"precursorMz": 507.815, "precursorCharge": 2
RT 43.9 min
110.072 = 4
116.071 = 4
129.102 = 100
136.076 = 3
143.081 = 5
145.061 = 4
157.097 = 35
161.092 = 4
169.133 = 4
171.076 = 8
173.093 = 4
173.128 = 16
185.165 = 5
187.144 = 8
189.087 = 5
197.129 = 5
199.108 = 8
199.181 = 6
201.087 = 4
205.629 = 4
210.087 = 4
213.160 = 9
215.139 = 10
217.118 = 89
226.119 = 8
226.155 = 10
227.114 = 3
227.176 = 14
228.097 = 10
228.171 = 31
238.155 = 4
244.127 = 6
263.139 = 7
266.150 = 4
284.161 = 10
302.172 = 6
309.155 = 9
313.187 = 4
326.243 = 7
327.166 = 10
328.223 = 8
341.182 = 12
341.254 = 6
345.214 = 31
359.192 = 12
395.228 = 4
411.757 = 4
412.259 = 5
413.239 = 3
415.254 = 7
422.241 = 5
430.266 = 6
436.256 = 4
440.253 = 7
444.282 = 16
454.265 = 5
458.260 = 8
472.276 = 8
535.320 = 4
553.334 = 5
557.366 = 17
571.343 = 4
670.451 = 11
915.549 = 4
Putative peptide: VGSTLIVKPT - 0.99
Modified residues: none
Theoretical neutral mass: 1013.6121 Da
Neutral mass: 1013.615 Da
Stretches of unproven order: P9-T10
Peak assignments: y2 217.118; y3 345.214; y4 444.282; y5 557.366; y6 670.451; y9 915.549; b2 157.097; b3 244.127; b5 458.260; b6 571.343; y2-H2O 199.108; b3-H2O 226.119; b4-H2O 327.166; b5-H2O 440.253; b6-H2O 553.334; a2 129.102; a5 430.266; int. GS 145.061; int. ST-CO 161.092; int. ST-H2O 171.076; int. IV-CO 185.165; int. TL-CO 187.144; int. ST 189.087; int. TL-H2O 197.129; int. LI-CO 199.181; int. IV 213.160; int. TL 215.139; int. KP 226.155; int. LI 227.176; int. VK 228.171; int. STL-H2O 284.161; int. STL 302.172; int. LIV 326.243; int. TLI 328.223; int. IVK 341.254; int. GSTL 359.192; int. STLI 415.254

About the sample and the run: organism=Chlamydomonas reinhardtii. Cilia isolated by pH shock deciliation and sucrose gradient; RIPA lysis, acetone precipitation, reduction/alkylation, trypsin digestion in SDC; nano-LC C18 (EASY-nLC1200) on Q Exactive HF-X, DDA top 20 HCD; label-free quantification. The enzyme used for digestion was trypsin. Fragmentation method: HCD.